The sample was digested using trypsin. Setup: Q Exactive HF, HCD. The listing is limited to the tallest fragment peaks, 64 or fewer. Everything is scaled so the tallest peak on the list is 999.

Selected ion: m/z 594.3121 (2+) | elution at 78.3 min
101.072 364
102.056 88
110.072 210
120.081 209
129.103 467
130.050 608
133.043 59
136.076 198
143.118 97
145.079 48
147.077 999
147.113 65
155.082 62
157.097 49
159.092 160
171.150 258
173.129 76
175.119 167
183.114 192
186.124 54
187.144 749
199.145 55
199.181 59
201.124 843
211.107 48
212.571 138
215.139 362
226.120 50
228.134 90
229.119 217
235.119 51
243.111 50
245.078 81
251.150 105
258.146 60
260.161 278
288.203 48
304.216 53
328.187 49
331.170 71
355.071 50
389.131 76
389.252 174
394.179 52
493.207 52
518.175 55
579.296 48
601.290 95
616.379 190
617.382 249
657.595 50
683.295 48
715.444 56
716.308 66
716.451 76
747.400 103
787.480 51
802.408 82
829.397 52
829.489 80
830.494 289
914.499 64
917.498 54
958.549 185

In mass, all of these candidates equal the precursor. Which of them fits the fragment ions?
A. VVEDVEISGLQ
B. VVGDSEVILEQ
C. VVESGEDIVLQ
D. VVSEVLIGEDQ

C (VVESGEDIVLQ).

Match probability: 99%
Labelled peaks: 101.072 (Q immonium); 102.056 (E immonium); 130.050 (y1-NH3+); 147.077 (y1+); 171.150 (a2+); 199.145 (b2+); 260.161 (y2+); 328.187 (b3+); 389.131 (int. SGED); 716.308 (b7+); 829.397 (b8+)